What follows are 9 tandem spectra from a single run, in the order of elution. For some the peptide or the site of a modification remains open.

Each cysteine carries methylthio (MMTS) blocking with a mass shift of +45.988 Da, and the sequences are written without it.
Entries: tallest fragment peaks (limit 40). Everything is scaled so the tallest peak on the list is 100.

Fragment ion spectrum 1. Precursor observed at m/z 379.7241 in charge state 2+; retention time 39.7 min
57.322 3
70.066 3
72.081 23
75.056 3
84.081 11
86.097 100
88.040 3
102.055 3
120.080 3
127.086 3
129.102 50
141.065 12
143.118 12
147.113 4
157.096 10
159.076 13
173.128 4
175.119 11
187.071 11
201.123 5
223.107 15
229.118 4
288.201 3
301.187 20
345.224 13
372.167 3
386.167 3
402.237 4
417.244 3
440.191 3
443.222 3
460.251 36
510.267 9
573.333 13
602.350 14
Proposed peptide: GVSITPGK, low
Assignments:
147.113: y(1)
301.187: y(3)
402.237: y(4)
602.350: y(6)
157.096: b(2)
129.102: a(2)
173.128: int. SI-CO
201.123: int. SI
70.066: Imm-P
72.081: Imm-V
84.081: Imm-K-NH3
86.097: Imm-L/I

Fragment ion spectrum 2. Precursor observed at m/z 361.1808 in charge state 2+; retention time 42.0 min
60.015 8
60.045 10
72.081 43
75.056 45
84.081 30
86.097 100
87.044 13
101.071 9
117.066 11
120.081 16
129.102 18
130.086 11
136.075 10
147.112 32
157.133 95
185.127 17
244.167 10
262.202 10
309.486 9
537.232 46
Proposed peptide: unassigned

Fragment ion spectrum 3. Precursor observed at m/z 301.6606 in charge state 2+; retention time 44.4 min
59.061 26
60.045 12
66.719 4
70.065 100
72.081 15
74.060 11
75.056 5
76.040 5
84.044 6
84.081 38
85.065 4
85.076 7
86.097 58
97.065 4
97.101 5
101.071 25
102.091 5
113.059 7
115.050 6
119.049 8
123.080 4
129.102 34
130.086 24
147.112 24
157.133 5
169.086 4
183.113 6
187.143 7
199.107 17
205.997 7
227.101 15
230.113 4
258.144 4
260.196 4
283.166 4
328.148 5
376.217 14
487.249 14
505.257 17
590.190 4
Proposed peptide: none found

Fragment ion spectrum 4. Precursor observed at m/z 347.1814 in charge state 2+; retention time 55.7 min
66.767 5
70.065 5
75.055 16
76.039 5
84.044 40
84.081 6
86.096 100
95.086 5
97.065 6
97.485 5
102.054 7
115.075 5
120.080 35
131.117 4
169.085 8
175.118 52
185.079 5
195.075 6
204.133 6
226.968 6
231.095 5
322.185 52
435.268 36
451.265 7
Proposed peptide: unassigned

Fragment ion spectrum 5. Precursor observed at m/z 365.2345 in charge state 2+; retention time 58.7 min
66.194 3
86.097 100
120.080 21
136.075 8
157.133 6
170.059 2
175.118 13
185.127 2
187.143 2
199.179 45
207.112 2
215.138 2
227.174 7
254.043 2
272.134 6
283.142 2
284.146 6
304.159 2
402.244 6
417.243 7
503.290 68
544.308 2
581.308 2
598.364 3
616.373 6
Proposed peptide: unknown

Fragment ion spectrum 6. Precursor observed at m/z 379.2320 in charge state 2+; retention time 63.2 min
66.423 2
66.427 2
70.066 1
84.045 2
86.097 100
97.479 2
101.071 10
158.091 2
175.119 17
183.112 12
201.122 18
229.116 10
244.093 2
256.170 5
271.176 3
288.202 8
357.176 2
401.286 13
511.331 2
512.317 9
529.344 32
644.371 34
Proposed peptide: ISATPLR, low
Assignments:
175.119: y(1)
288.202: y(2)
644.371: y(6)
201.122: b(2)
158.091: y(1)-NH3
271.176: y(2)-NH3
183.112: b(2)-H2O
357.176: int. SATP
70.066: Imm-P
86.097: Imm-L/I

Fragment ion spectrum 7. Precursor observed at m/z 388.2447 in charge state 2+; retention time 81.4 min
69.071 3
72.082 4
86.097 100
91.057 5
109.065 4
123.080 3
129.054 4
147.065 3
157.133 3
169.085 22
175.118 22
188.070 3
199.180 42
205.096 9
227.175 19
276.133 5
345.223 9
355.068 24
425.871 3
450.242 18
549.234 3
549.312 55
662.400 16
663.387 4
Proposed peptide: unknown

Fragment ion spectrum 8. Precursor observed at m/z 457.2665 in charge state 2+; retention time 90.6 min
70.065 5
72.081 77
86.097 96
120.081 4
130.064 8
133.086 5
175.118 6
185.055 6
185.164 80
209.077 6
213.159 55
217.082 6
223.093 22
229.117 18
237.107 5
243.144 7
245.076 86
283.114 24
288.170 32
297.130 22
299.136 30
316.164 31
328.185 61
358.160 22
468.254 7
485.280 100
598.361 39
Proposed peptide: no reliable match

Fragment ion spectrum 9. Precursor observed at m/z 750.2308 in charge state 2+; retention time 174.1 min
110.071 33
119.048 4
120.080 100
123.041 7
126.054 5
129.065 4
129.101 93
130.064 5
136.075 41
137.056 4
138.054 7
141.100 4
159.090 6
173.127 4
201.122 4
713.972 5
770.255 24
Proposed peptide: no reliable match

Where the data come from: Species: Saccharomyces cerevisiae. Experimental condition: material: whole cell lysate, affinity pulldown eluate; medium: YPD; time: mid-exponential phase. Enzyme used for proteolysis: trypsin. Mass spectrometer: Q Exactive.